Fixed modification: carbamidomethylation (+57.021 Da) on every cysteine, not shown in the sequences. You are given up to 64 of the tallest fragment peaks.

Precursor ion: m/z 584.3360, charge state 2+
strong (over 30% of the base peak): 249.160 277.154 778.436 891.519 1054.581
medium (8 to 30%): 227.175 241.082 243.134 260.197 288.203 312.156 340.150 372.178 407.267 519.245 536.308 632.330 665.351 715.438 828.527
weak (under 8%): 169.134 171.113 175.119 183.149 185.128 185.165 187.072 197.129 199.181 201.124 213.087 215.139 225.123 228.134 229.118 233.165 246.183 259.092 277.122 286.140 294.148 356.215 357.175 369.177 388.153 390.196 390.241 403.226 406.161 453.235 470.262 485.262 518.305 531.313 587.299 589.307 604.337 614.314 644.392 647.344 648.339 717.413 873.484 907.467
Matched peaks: y2 (260.197), y3 (407.267), y4 (536.308), y5 (665.351), y6 (778.436), y7 (891.519), y8 (1054.581), b2 (277.154), b3 (390.241), y5-H2O (647.344), a2 (249.160), internal LL-CO (199.181), internal LE-CO (215.139), internal LE-H2O (225.123), internal LL (227.175), internal EE-H2O (241.082), internal LE (243.134), internal EE (259.092), internal LLE (356.215), internal LEE (372.178), internal EEF-H2O (388.153), internal EEF (406.161), internal LLEE (485.262), internal LEEF (519.245)
Peptide candidates:
#1 IYLLEEFLK, high
PTMs: none
Molecular formula: C58H90N10O15
Error: -1.1 ppm
Intensity explained: 71%
Neutral mass: 1166.657 Da
Order not fixed by the main ion series: L8-K9

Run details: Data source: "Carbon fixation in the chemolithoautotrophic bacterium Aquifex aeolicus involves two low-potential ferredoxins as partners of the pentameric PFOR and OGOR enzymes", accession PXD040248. The sample material stems from Aquifex aeolicus. Sample conditions: strain: VF5; material: cells; medium: SME mineral medium with thiosulfate under H2/CO2; time: late exponential phase; extract: total protein extract (5% SDS), S-Trap digestion. Digestion enzyme: trypsin. The measurements used Q Exactive as the mass spectrometer and HCD for fragmentation.